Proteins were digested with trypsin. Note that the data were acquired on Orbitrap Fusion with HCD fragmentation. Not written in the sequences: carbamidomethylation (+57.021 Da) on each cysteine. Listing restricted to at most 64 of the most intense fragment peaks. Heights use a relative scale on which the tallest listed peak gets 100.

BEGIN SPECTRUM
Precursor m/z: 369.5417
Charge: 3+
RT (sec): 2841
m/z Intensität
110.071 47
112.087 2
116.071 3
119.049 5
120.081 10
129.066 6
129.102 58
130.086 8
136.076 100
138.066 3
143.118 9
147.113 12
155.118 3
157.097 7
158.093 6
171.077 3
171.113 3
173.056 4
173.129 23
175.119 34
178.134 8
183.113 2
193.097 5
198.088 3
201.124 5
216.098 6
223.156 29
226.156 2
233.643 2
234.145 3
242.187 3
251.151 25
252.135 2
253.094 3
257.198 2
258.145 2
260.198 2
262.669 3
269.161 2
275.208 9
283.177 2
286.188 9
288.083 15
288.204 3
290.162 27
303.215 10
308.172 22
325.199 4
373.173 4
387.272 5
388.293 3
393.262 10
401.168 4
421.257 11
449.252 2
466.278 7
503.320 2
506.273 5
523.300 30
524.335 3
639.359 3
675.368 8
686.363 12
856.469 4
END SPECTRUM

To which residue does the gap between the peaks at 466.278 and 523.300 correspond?
Gap 57.022: glycine (G), residue mass 57.021.

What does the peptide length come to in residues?
The peptide is 9 residues long.

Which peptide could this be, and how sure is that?
HIGIYGYKR [confident, 99%]

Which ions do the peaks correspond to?
y1: 175.119
y2: 303.215
y3: 466.278
y3²⁺: 233.643
y4: 523.300
y5: 686.363
y7: 856.469
b2: 251.151
b3: 308.172
b4: 421.257
y1-NH3: 158.093
y2-NH3: 286.188
y3-NH3: 449.252
y4-NH3: 506.273
b3-H2O: 290.162
a2: 223.156
a4: 393.262
internal IG-CO: 143.118
internal IG: 171.113
imm. H: 110.071
imm. R-NH3: 112.087
imm. Y: 136.076

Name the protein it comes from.
3-deoxy-manno-octulosonate cytidylyltransferase (kdsB, Q8RFA8), residues 173 to 181.

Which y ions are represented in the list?
y1, y2, y3, y4, y5 and y7.